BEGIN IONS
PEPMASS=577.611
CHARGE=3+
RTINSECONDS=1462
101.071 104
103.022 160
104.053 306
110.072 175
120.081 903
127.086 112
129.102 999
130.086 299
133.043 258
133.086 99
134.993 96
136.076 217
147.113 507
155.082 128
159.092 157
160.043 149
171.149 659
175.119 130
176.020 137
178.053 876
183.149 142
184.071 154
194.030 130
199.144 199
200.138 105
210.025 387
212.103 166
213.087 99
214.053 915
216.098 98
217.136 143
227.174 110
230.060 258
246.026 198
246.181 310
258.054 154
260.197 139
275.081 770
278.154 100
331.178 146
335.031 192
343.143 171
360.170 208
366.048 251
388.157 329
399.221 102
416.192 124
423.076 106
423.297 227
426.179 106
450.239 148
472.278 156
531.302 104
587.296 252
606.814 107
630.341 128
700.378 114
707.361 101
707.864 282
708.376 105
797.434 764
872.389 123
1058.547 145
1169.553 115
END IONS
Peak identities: 129.102 = y1-18, 120.081 = immonium F, 275.081 = b2, 797.434 = y7, 147.113 = y1, 104.053 = immonium M, 130.086 = y1-17, 133.043 = a1, 587.296 = y5, 360.170 = a3, 110.072 = immonium H, 343.143 = int. MGPG, 212.103 = int. GPG, 258.054 = b2-17, 450.239 = y4, 331.178 = y3-18, 1058.547 = y10, 700.378 = y6, 606.814 = y12^2+, 399.221 = y7^2+, 278.154 = y2
Top hit: C(+57.02)NIMGPGGFPIHTAMK [0.99]
Calculated mass: 1729.8102 Da
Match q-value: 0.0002
Protein: 85/88 kDa calcium-independent phospholipase A2 (Pla2g6, P97819)
Location: 246-261
Residues whose order the peaks leave open: C1-N2, I3-M4, G5-P6, G7-F9, T13-A14

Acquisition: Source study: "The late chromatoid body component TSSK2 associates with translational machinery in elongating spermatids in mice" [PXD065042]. The material is from Mus musculus. Peptides were generated by digestion with trypsin. The mass spectrometer used was Q Exactive HF, with HCD as the fragmentation method.